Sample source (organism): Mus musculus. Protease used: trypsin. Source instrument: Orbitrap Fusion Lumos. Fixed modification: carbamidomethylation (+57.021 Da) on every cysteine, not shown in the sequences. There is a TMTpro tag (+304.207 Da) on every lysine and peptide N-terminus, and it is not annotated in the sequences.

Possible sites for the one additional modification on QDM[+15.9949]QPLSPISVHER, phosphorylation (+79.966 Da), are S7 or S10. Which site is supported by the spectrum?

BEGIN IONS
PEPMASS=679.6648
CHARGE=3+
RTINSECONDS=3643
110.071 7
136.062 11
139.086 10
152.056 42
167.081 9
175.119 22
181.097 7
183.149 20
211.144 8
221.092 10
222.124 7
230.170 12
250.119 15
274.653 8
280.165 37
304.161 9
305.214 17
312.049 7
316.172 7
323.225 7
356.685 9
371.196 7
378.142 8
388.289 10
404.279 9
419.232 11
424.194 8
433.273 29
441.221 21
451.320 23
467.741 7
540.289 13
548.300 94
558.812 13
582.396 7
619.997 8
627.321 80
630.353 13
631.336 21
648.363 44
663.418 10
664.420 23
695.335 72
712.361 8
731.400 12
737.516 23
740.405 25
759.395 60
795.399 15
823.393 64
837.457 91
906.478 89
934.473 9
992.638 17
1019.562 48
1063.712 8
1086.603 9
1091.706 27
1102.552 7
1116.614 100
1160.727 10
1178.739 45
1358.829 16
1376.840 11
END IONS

With the modification at S7, the peptide reads QDM[+15.9949]QPLS[+79.9663]PISVHER. y(5) at 627.321, y(6) at 740.405 and y(7) at 837.457 can be explained by S7 but not by S10.

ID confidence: 99%
Peak annotations: [(110.071, "imm(H)"), (175.119, "y(1)"), (183.149, "int PL-CO"), (211.144, "int PL"), (304.161, "y(2)"), (305.214, "tag ion"), (378.142, "int PLS[+79.9663]"), (419.232, "y(7)^2"), (424.194, "y(3)-NH3"), (433.273, "b(1)"), (441.221, "y(3)"), (540.289, "y(4)"), (548.300, "b(2)"), (558.812, "y(10)-H3PO4^2"), (627.321, "y(5)"), (631.336, "b(3)-CH4SO"), (695.335, "b(3)"), (740.405, "y(6)"), (759.395, "b(4)-CH4SO"), (795.399, "a(4)"), (823.393, "b(4)"), (837.457, "y(7)"), (906.478, "y(8)-H3PO4"), (1019.562, "y(9)-H3PO4"), (1102.552, "b(7)-H3PO4"), (1116.614, "y(10)-H3PO4")]